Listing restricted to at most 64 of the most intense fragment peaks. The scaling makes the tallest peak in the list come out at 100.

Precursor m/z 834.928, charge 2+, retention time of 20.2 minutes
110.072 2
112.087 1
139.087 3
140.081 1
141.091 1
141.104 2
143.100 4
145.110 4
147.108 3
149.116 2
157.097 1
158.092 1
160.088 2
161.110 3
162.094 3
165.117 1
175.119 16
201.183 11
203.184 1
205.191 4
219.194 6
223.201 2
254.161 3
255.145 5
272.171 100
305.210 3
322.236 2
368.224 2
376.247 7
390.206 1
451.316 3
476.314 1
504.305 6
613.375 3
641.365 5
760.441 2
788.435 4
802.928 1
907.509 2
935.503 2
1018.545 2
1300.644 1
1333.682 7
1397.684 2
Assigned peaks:
175.12,y1 +R
272.17,y2 +P
376.25,b1 +(+304.21)-A
504.31,b2 +Q
641.37,b3 +H
788.44,b4 +F
935.50,b5 +F
1397.68,b9
158.09,y1-NH3
254.16,y2-H2O
255.15,y2-NH3
1018.55,b6-CH4SO
1333.68,b9-CH4SO
476.31,a2
613.38,a3
760.44,a4
907.51,a5
802.93,parent-CH4SO++
110.07,Imm-H
112.09,Imm-R-NH3
305.21,tag ion
Top candidate: (+304.21)-AQHFFM(+15.99)VTDPR (confidence 99%)
PTMs: an iTRAQ 8-plex tag on the N-terminus and oxidation on M6 | Share of listed intensity explained: 74% | Source protein: Sidoreflexin (A0A3Q1GE95) | Species: Acanthochromis polyacanthus

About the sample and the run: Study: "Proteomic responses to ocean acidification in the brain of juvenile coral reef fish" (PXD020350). Organism: Acanthochromis polyacanthus. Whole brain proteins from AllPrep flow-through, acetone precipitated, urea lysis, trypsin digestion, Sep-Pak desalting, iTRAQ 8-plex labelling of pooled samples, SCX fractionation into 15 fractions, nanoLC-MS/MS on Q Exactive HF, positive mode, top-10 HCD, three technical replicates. Recorded for this sample: material: whole brain; time: juvenile, 5 weeks old; extract: protein, tryptic peptides, SCX fractionated; mixed channels: control and elevated CO2 (short-term, long-term, inter-generational) for sensitive and tolerant parental phenotypes. Digestion enzyme: trypsin. Note that the instrument was Q Exactive HF.